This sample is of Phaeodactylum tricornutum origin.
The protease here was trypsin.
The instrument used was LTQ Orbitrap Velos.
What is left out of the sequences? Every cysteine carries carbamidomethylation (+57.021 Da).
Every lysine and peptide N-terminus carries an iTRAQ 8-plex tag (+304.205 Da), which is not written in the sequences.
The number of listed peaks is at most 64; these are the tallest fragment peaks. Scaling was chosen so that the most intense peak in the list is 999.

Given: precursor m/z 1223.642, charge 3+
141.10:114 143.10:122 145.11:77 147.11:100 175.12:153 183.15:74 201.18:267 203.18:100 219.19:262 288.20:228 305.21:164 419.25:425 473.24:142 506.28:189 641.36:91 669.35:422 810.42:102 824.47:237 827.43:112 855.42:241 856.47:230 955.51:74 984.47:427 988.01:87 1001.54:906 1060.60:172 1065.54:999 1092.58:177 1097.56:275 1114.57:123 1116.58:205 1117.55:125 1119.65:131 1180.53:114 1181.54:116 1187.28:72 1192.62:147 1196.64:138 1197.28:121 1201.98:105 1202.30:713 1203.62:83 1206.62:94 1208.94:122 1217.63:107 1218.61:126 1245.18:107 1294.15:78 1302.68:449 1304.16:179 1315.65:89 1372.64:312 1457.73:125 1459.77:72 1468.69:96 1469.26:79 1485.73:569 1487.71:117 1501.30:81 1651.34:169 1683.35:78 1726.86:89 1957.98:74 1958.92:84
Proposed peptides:
* NSYWELW(diox)GLPLFDVKDPASVM(ox)FELR (very likely)
Chemical formula: C157[13C]14H254N38[15N]2O47S | Theoretical neutral mass: 3667.8846 Da | Protein: Multifunctional fusion protein (rbcS, A0T0E2) | Location: 45-69 | Taxon: Phaeodactylum tricornutum | Precursor neutral mass: 3667.904 Da | Order taken from the database: P10-D13, V14-K15, P17-S19, V20-E23
Interpreted peaks: 1065.54 y9, 1001.54 y9-CH4SO, 1202.30 prec-CH4SO+++, 1485.73 b9, 1302.68 b16++, 984.47 b5, 419.25 b1, 669.35 b3, 1372.64 b8, 1097.56 b6, 855.42 b4, 824.47 y12-CH4SO++, 856.47 y12++, 288.20 y2, 506.28 b2, 1092.58 y16++, 175.12 y1, 473.24 internal PLFD, 1457.73 a9, 827.43 a4, 1217.63 prec-H2O+++, 1245.18 b15++, 810.42 y6, 1468.69 b9-NH3, 641.36 a3, 1315.65 b7, 1294.15 b16-NH3++, 1957.98 b13